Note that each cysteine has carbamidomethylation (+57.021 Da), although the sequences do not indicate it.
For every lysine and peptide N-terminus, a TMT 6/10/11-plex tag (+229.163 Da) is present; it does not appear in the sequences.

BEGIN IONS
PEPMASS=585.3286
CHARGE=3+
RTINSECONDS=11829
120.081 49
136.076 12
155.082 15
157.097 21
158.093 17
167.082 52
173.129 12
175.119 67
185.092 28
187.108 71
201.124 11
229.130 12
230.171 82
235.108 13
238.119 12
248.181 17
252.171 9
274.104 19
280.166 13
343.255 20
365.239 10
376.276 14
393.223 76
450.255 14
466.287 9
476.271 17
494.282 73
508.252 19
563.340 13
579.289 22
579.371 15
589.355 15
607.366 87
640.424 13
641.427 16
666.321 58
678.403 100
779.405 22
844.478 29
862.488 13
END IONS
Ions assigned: {"120.081": "imm. F", "136.076": "imm. Y", "157.097": "internal-PS-CO", "158.093": "y1-NH3", "167.082": "internal-PS-H2O", "173.129": "internal-SI-CO", "175.119": "y1", "185.092": "internal-PS", "201.124": "internal-SI", "229.130": "y2-NH3", "230.171": "tag ion", "274.104": "internal-SAD", "365.239": "a1", "393.223": "y3", "466.287": "a2", "476.271": "b2-H2O", "494.282": "b2", "508.252": "y4", "579.289": "y5", "579.371": "a3", "589.355": "b3-H2O", "607.366": "b3", "666.321": "y6", "678.403": "b4", "779.405": "y7", "844.478": "b6-H2O", "862.488": "b6"}
Candidate peptides:
1. YTIAPSILSADFAR 0.99
Mods: only the fixed ones
Chemical formula: C78[13C]4H129N18[15N]O23
Monoisotopic mass: 1752.9613 Da
Precursor mass error: +1.5 ppm
Explained intensity: 80%
Cleavages seen: 10 of 13
Protein: Ribulose-phosphate 3-epimerase (RPE2, R1CZ77)
Position in protein: 33-46
Measured neutral mass: 1752.964 Da

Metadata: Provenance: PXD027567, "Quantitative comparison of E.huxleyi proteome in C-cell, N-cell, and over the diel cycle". The material is from Emiliania huxleyi. Cells sonicated in SDS buffer, FASP/on-filter tryptic digest, TMT labelling, C18 desalting; nanoLC (EASY-nLC 1000, C18, 4 h gradient) on Q Exactive HF. Proteolytic enzyme: trypsin. Spectra from Q Exactive HF, fragmentation method HCD.